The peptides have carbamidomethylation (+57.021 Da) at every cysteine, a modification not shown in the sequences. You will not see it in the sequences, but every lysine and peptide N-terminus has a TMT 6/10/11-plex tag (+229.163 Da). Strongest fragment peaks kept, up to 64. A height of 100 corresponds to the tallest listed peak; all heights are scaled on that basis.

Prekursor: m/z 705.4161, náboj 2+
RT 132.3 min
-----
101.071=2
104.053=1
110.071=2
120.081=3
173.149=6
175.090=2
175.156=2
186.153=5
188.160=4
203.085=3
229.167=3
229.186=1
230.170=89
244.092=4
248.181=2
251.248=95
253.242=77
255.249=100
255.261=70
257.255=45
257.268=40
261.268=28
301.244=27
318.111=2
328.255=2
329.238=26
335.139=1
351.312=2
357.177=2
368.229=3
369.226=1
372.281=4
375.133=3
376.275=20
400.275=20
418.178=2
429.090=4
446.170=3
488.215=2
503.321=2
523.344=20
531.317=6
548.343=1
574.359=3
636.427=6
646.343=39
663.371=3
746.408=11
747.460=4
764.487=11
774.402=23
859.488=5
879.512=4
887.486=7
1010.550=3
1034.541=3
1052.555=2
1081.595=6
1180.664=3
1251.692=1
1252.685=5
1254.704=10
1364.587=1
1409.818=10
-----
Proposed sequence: VAMDQLFK (confidence 99%)
PTMs: only the fixed ones
Formula: C59[13C]8H110N12[15N]2O16S
Bond coverage: 7 of 7
Protein: Peroxiredoxin-5 (A0A3Q2E111)
Residues: 51-58
Peak assignments: 376.275: y1; 523.344: y2; 636.427: y3; 764.487: y4; 879.512: y5; 1010.550: y6; 1081.595: y7; 329.238: b1; 400.275: b2; 531.317: b3; 646.343: b4; 774.402: b5; 887.486: b6; 747.460: y4-17; 301.244: a1; 372.281: a2; 503.321: a3; 746.408: a5; 859.488: a6; 1409.818: prec; 318.111: int. AMD; 357.177: int. DQL; 375.133: int. MDQ; 446.170: int. AMDQ; 488.215: int. MDQL; 101.071: immonium Q; 104.053: immonium M; 120.081: immonium F; 230.170: intact tag

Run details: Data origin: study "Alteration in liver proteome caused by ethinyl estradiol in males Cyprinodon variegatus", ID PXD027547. The sample derives from Cyprinodon variegatus. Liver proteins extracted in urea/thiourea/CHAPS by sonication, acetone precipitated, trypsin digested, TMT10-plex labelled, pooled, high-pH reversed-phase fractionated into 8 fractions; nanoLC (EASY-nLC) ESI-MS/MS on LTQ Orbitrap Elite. Recorded for this sample: run type: fraction series; material: liver; sex: male; TMT mix: 5 ethinyl estradiol 100 ng/L pools and 5 solvent control (DMSO) pools; time: 7 days exposure. The digest was prepared with trypsin. MS instrument: LTQ Orbitrap Elite.